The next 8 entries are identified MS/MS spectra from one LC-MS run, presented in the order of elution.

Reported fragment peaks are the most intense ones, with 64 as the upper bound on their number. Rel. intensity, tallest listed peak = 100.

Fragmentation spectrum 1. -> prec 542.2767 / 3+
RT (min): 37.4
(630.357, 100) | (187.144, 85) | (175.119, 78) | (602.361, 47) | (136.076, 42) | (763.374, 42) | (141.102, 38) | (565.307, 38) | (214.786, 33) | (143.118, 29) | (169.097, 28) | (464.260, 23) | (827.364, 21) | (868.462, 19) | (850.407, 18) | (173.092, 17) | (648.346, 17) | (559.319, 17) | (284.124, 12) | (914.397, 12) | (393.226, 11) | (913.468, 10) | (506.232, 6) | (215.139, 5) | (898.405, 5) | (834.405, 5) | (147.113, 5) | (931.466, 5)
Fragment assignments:
175.12,y1 +R
393.23,y3 +FA
464.26,y4 +A
565.31,y5 +T
827.36,y7 +DM[Oxidation]
898.41,y8 +A
559.32,b5
630.36,b6 +A
913.47,b9 +PAD
648.35,y6-CH4SO
763.37,y7-CH4SO
834.41,y8-CH4SO
931.47,y9-CH4SO
602.36,a6
284.12,internal PAD
Top hit: RTTVTAPADM[Oxidation]TAFAR
ID confidence: secure
Alternative assignments: none
Precursor error: +2.7 ppm
Bonds covered: 9 of 14
Precursor neutral mass: 1623.808 Da

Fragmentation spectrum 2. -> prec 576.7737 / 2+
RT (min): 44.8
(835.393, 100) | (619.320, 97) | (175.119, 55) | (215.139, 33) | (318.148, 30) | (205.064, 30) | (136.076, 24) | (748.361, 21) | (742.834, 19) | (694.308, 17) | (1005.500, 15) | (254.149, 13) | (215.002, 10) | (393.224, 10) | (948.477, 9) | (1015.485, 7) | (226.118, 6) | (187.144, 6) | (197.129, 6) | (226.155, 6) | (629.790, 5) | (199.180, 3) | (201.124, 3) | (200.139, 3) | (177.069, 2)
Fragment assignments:
175.12,y1 +R
393.22,y3 +AF
619.32,y5 +PE
748.36,y6 +E
835.39,y7 +S
948.48,y8 +L
1005.50,y9 +G
205.06,b2 +M[Oxidation]G
318.15,b3 +L
254.15,b3-CH4SO
177.07,a2
201.12,internal LS
Top hit: M[Oxidation]GLSEPEAFR
ID confidence: secure
Alternative assignments: none
Precursor error: +4.1 ppm
Bonds covered: 7 of 9
Precursor neutral mass: 1151.533 Da

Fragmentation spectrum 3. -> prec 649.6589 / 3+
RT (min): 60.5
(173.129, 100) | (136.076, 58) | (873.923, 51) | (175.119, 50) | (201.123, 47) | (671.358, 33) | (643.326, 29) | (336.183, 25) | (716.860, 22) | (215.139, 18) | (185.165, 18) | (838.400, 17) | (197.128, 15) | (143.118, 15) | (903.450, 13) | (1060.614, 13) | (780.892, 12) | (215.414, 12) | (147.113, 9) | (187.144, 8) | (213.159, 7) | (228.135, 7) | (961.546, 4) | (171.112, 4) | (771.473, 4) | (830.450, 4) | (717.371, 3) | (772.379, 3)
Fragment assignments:
175.12,y1 +R
671.36,y6
336.18,y6++
643.33,y12++
716.86,y13++ +F
780.89,y14++ +Q
838.40,y15++ +D
873.92,y16++ +A
201.12,b2 +SL
772.38,y14-NH3++
173.13,a2
185.17,internal VI-CO
213.16,internal VI
Top hit: SLADQFGVIETDPADRGR
ID confidence: probable
Alternative assignments: none
Precursor error: +2.8 ppm
Bonds covered: 7 of 17
Precursor neutral mass: 1945.955 Da

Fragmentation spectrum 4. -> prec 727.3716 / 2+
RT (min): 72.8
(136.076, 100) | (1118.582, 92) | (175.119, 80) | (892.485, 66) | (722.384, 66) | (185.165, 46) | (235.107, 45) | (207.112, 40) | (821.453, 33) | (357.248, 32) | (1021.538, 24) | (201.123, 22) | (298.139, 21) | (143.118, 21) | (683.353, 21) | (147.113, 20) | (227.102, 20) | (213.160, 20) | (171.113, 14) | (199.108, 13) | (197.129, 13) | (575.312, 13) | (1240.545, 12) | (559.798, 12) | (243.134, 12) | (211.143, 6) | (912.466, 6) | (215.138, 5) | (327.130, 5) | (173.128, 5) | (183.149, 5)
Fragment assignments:
175.12,y1 +R
575.31,y5
722.38,y6 +F
821.45,y7 +V
892.49,y8 +A
1021.54,y9 +E
1118.58,y10 +P
559.80,y10++
235.11,b2 +AY
207.11,a2
143.12,internal AV-CO
171.11,internal AV
197.13,internal IT-H2O
199.11,internal TP
215.14,internal IT
227.10,internal PE
243.13,internal EI
298.14,internal PEA
136.08,Imm-Y
Top hit: AYTPEAVFGEITR
ID confidence: secure
Alternative assignments: none
Precursor error: +2.6 ppm
Bonds covered: 8 of 12
Precursor neutral mass: 1452.729 Da

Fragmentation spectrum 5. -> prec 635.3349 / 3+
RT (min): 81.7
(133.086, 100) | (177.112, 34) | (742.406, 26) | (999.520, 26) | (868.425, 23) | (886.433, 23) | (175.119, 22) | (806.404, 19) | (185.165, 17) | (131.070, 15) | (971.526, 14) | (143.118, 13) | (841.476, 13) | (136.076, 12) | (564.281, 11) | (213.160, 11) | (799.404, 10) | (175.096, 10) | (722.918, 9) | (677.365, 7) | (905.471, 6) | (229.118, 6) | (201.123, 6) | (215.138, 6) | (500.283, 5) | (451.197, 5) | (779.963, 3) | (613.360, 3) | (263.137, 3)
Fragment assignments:
175.12,y1 +R
451.20,y3 +EM[Oxidation]
564.28,y4 +L
677.37,y5 +L
806.40,y6 +E
905.47,y7 +V
799.40,b8
886.43,b9 +S
999.52,b10 +L
500.28,y4-CH4SO
742.41,y6-CH4SO
841.48,y7-CH4SO
868.43,b9-H2O
971.53,a10
Top hit: RGQGLTGESLVELLEM[Oxidation]R
ID confidence: secure
Alternative assignments: none
Precursor error: -0.2 ppm
Bonds covered: 8 of 16
Precursor neutral mass: 1902.983 Da

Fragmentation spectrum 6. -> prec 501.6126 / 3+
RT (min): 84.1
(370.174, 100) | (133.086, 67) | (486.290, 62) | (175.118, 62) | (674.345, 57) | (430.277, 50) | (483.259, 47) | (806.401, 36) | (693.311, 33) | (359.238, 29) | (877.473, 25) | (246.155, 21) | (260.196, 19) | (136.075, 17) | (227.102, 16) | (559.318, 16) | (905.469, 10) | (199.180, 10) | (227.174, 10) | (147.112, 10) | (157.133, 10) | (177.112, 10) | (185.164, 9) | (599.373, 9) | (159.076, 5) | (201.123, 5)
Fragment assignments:
175.12,y1 +R
246.16,y2 +A
359.24,y3 +L
430.28,y4 +A
559.32,y5 +E
674.35,y6 +D
227.17,b2 +IL
199.18,a2
Top hit: ILFELGGVDEALAR
ID confidence: secure
Alternative assignments: none
Precursor error: +1.3 ppm
Bonds covered: 7 of 13
Precursor neutral mass: 1501.816 Da

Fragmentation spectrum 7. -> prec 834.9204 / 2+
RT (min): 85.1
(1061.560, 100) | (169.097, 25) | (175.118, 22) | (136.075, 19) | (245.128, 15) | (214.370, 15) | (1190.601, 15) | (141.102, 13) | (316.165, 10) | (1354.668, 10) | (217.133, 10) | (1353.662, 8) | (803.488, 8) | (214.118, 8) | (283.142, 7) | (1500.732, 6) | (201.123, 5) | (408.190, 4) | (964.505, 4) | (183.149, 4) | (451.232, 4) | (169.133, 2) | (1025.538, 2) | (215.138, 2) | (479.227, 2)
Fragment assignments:
175.12,y1 +R
964.51,y8
1061.56,y9 +P
1190.60,y10 +E
1353.66,y11 +Y
1500.73,y12 +F
169.10,b2 +AP
316.17,b3 +F
479.23,b4 +Y
141.10,a2
451.23,a4
215.14,internal LT
217.13,internal PF-CO
245.13,internal PF
408.19,internal PFY
136.08,Imm-Y
1354.67,y11 M+1
Top hit: APFYEPGFEELLTR
ID confidence: probable
Alternative assignments: none
Precursor error: +4.0 ppm
Bonds covered: 6 of 13
Precursor neutral mass: 1667.826 Da

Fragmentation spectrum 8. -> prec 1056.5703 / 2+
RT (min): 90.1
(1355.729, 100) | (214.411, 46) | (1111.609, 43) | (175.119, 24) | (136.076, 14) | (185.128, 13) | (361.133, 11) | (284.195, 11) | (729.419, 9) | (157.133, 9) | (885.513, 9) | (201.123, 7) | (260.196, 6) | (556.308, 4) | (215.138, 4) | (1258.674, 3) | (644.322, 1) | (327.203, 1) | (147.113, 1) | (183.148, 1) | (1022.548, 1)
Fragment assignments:
175.12,y1 +R
729.42,y7
885.51,y9 +GV
1111.61,y11 +PE
556.31,y11++
1258.67,y12 +F
1355.73,y13 +P
185.13,b2 +AL
284.20,b3 +V
644.32,b7
157.13,a2
201.12,internal VT
361.13,internal TGSD
Top hit: ALVTGSDLPFPEGVAAAEVLR
ID confidence: probable
Alternative assignments: none
Precursor error: -0.1 ppm
Bonds covered: 9 of 20
Precursor neutral mass: 2111.126 Da

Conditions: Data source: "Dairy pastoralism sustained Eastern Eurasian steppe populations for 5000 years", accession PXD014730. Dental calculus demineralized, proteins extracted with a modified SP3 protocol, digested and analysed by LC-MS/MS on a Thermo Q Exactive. Sample conditions: organism: Homo sapiens (ancient); material: dental calculus; extract: demineralized, SP3 protein extraction. Digest: trypsin. Note that the instrument was Q Exactive.